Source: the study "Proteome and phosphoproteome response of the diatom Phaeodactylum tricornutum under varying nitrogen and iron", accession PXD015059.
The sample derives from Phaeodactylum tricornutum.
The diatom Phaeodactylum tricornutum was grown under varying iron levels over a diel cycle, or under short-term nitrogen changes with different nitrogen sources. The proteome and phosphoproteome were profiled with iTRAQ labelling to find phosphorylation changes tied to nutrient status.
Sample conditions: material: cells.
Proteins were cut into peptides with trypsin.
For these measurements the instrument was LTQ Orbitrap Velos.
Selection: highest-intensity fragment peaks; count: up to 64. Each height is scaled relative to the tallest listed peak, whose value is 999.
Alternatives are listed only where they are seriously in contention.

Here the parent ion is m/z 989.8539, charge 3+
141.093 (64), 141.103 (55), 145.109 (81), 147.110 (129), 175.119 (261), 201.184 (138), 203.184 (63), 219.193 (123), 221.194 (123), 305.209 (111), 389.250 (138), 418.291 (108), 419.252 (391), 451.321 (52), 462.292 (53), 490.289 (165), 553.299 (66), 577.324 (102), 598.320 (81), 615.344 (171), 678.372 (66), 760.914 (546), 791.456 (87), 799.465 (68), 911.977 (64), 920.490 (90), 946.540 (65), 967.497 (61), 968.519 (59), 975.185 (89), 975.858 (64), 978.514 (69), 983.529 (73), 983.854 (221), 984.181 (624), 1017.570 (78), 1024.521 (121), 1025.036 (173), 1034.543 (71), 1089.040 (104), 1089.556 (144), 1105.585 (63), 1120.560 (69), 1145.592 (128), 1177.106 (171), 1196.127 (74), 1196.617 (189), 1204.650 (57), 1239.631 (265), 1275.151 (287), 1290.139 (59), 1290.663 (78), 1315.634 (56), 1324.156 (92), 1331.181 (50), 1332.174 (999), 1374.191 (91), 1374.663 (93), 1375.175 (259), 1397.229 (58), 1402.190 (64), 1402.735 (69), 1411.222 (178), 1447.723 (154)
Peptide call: (itraq8)-NASTIENAVQDAFREAFALPETIR
Chance of being right: 0.99
Calculated monoisotopic mass: 2966.5405 Da
Matched intensity: 66%
Source protein: Uncharacterized protein (PHATRDRAFT_45609, B7FY95)
Location: 27-50
Species: Phaeodactylum tricornutum
Order not shown by the fragments: Q10-D11, A12-E15, P20-E21, T22-I23
Labelled peaks: 175.119 y1, 389.250 y3, 615.344 y5, 799.465 y7, 946.540 y8, 1017.570 y9, 760.914 y13(2+), 967.497 y17(2+), 1024.521 y18(2+), 1089.040 y19(2+), 1145.592 y20(2+), 1196.127 y21(2+), 1239.631 y22(2+), 1275.151 y23(2+), 419.252 b1, 490.289 b2, 577.324 b3, 678.372 b4, 791.456 b5, 920.490 b6, 1034.543 b7, 1105.585 b8, 1204.650 b9, 1447.723 b11, 1120.560 b18(2+), 1177.106 b19(2+), 1290.139 b21(2+), 1397.229 b23(2+), 598.320 y5-17, 1332.174 b22-17(2+), 462.292 a2, 983.854 prec-18(3+), 984.181 prec-17(3+)